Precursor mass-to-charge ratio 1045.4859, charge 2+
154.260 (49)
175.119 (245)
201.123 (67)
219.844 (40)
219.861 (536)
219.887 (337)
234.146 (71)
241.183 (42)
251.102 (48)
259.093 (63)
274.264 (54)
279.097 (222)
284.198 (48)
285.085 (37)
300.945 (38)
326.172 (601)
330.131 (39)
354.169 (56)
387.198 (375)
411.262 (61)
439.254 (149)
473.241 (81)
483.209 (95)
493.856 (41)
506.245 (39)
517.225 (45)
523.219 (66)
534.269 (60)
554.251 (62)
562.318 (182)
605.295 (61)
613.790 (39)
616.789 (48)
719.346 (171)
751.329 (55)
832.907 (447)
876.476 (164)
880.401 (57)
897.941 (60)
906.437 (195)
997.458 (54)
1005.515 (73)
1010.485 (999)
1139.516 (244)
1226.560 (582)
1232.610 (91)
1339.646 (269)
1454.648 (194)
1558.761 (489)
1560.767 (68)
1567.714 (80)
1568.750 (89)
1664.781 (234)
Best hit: YDFPLDISEPH(cam)NAFPDR (moderate, 75%) / none of these (very low, 25%)
Peak labels: y1 = 175.119 | int IS = 201.123 | a2 = 251.102 | b2 = 279.097 | int PLD = 326.172 | y3 = 387.198 | int PLDI = 439.254 | int DFPL = 473.241 | b4 = 523.219 | y4 = 534.269 | y5 = 605.295 | y10(2+) = 613.790 | y6 = 719.346 | b6 = 751.329 | y14(2+) = 832.907 | y15-NH3(2+) = 897.941 | y15(2+) = 906.437 | y8 = 1010.485 | y9 = 1139.516 | y10 = 1226.560 | y11 = 1339.646 | y12 = 1454.648 | y14 = 1664.781

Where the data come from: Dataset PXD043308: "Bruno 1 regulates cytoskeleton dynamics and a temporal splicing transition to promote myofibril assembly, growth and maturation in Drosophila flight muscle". Sample organism: Drosophila melanogaster. Conditions of this sample: material: flight muscle. Cleavage enzyme: trypsin. Peptides were fragmented with HCD and the spectra were recorded on Q Exactive HF.